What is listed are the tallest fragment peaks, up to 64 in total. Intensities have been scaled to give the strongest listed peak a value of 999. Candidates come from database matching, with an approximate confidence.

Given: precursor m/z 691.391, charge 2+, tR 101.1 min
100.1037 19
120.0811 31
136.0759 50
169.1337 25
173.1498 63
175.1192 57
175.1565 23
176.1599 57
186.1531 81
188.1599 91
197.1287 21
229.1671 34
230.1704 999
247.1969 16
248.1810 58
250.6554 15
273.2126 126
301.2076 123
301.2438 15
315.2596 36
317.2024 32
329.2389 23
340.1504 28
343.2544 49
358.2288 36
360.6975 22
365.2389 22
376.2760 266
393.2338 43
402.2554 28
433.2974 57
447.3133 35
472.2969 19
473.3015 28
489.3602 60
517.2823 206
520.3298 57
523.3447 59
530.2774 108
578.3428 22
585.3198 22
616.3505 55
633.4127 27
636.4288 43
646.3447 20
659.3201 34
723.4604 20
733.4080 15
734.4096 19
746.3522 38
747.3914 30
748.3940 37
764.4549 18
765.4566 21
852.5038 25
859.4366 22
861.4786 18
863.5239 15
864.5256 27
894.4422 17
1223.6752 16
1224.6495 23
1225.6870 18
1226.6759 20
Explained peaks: 120.08 is immonium F | 230.17 is cleaved tag | 273.21 is a1 | 301.21 is b1 | 358.23 is b2 | 376.28 is y1 | 523.34 is y2 | 530.28 is b4 | 636.43 is y3 | 659.32 is b5 | 723.46 is y4 | 746.35 is b6 | 852.50 is y5 | 859.44 is b7
ID: [TMT6plex]-AGGDESLFK[TMT6plex] (confidence 0.99)
Chemical formula: C56[13C]8H102N12[15N]2O19; Theoretical neutral mass: 1380.7655 Da; Intensity explained: 52%; Cleavages seen: 7 of 8; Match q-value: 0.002; Protein match: Oxygen-evolving enhancer protein 1 of photosystem II (PSBO_2, R1D369)

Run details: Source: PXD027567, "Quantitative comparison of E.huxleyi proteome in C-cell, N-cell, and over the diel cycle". The sample was sourced from Emiliania huxleyi. Proteolysis: trypsin. The measurements used Q Exactive HF as the mass spectrometer and HCD for fragmentation.